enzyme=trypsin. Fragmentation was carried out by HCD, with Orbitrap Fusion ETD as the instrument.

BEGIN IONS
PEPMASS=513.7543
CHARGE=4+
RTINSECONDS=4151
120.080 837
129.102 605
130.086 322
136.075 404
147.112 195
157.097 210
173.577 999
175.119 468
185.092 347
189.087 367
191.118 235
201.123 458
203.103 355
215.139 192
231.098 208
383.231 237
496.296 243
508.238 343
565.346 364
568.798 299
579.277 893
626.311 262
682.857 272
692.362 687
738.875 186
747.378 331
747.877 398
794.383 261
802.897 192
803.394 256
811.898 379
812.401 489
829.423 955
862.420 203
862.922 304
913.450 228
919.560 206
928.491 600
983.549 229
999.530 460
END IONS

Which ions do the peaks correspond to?
175.119 = y1 +R | 508.238 = y4 +C(mmts)IA | 579.277 = y5 +A | 692.362 = y6 +L | 829.423 = y7 +H | 928.491 = y8 +V | 999.530 = y9 +A | 568.798 = y10²⁺ +H | 626.311 = y11²⁺ +D | 682.857 = y12²⁺ +I | 747.378 = y13²⁺ +E | 811.898 = y14²⁺ +E | 862.420 = y15²⁺ +T | 812.401 = y7-NH3 | 802.897 = y14-H2O²⁺ | 129.102 = GV-CO internal | 157.097 = GV internal | 185.092 = TT-H2O internal | 201.123 = VT internal | 203.103 = TT internal | 231.098 = TE internal | 747.877 = y13²⁺ isotope | 803.394 = y14-H2O²⁺ isotope | 862.922 = y15²⁺ isotope

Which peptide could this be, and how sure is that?
AGVTTEEIDHAVHLAC(mmts)IAR
Estimated confidence: 99%

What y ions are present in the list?
y1, y4, y5, y6, y7, y8, y9, y10, y11, y12, y13, y14 and y15.